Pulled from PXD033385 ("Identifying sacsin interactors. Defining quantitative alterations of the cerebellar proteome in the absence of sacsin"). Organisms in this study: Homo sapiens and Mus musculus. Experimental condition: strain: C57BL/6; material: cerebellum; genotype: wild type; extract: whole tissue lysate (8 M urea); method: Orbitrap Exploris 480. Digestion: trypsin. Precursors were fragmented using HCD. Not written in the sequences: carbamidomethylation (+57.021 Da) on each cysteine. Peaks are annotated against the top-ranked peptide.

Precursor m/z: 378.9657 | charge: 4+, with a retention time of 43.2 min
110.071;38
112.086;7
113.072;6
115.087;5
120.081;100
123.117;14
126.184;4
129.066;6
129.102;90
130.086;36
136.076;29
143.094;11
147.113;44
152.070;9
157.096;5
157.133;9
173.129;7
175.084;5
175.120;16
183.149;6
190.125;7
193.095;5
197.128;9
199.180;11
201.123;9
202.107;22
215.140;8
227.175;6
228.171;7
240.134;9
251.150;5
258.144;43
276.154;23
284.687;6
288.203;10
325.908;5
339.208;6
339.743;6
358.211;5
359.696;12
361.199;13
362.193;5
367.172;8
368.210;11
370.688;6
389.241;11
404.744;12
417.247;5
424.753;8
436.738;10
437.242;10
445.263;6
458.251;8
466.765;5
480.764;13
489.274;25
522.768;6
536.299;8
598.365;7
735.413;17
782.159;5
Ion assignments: y1 = 147.113; y2 = 276.154; y3 = 389.241; y4 = 536.299; y7^2 = 458.251; y8^2 = 522.768; b2 = 228.171; b5 = 598.365; b6 = 735.413; b6^2 = 368.210; b7^2 = 424.753; b8^2 = 489.274; y1-18 = 129.102; y1-17 = 130.086; y2-18 = 258.144; b3-17 = 339.208; b6-17^2 = 359.696; b8-17^2 = 480.764; HL internal = 251.150; imm. H = 110.071; imm. F = 120.081
Putative peptide: KVQLEHLEFLEK (prob. 99%)
Modified residues: none; Monoisotopic mass: 1511.8348 Da; Mass error: -0.7 ppm; Explained intensity: 60%; Backbone bonds with an ion: 9 of 11; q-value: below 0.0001; Order taken from the database: K1-V2, Q3-L4